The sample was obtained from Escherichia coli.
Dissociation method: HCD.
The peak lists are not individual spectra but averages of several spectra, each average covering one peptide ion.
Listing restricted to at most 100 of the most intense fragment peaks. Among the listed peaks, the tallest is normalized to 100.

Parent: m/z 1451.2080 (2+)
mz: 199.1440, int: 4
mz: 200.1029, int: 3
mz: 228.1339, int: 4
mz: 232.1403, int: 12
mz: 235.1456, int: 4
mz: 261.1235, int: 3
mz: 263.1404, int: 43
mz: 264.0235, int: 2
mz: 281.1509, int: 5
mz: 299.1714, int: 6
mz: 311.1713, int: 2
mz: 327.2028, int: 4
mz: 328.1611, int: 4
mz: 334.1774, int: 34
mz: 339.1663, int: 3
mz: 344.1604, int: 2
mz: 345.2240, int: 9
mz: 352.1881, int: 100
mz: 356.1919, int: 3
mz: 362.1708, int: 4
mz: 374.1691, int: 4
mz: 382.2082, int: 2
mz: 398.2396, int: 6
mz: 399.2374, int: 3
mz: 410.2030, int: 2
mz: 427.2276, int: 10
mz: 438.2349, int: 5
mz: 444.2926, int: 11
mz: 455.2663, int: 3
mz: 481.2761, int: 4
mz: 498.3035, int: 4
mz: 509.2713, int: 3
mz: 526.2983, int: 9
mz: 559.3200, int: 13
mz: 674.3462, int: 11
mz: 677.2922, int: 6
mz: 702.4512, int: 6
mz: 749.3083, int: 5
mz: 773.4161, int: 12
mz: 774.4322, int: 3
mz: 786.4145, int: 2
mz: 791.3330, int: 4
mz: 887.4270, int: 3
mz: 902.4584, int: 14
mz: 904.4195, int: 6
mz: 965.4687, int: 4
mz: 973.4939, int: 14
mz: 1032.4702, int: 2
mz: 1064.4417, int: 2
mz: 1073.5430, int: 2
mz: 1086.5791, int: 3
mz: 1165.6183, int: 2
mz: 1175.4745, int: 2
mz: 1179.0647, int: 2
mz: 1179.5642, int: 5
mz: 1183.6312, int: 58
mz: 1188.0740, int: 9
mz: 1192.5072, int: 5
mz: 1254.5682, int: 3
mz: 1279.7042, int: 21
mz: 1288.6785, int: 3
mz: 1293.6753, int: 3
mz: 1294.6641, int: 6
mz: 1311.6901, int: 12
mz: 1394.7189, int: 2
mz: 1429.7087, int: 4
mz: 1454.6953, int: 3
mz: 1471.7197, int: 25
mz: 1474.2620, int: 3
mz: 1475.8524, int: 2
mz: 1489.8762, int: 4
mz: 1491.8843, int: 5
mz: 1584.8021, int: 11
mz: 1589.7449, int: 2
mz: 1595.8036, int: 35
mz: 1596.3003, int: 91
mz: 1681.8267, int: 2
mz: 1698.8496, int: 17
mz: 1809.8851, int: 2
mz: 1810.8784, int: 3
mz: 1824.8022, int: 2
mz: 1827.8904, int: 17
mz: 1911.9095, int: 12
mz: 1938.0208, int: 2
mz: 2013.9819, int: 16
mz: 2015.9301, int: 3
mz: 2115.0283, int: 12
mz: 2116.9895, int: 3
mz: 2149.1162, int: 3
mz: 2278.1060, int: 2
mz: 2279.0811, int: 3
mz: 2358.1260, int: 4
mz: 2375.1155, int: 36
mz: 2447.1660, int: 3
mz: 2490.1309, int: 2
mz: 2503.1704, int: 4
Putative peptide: VVAQ[Deamidated]GAPYTWENLC[Carbamidomethyl]QPLAEVDDVLGR - 0.99
PTMs: deamidation on Q4 and carbamidomethylation on C14; Molecular formula: C128H197N33O42S; Protein: Oligopeptidase A (prlC, P27298); Organism: Escherichia coli; Residues whose order the peaks leave open: A3-Q4, G5-A6, P7-Y8, G25-R26
Annotated peaks:
b2	199.1440
int NL	228.1339
y2	232.1403
int PY	261.1235
int PYT-H2O	344.1604
y3	345.2240
int PYT	362.1708
b5-H2O	438.2349
y4	444.2926
b6-H2O	509.2713
y5	559.3200
y6	674.3462
int PYTWE	677.2922
y7	773.4161
y7 13C	774.4322
int PYTWEN	791.3330
y8	902.4584
y9	973.4939
y10	1086.5791
y11-H2O	1165.6183
y20-H2O++	1179.0647
y20-NH3++	1179.5642
y11	1183.6312
y20++	1188.0740
y12-H2O	1293.6753
y12-NH3	1294.6641
y12	1311.6901
y13-NH3	1454.6953
y13	1471.7197
y14	1584.8021
y15-NH3	1681.8267
y15	1698.8496
y16-H2O	1809.8851
y16-NH3	1810.8784
y16	1827.8904
b17-NH3	1911.9095
y17	2013.9819
y18	2115.0283
y20-NH3	2358.1260
y20	2375.1155
y22	2503.1704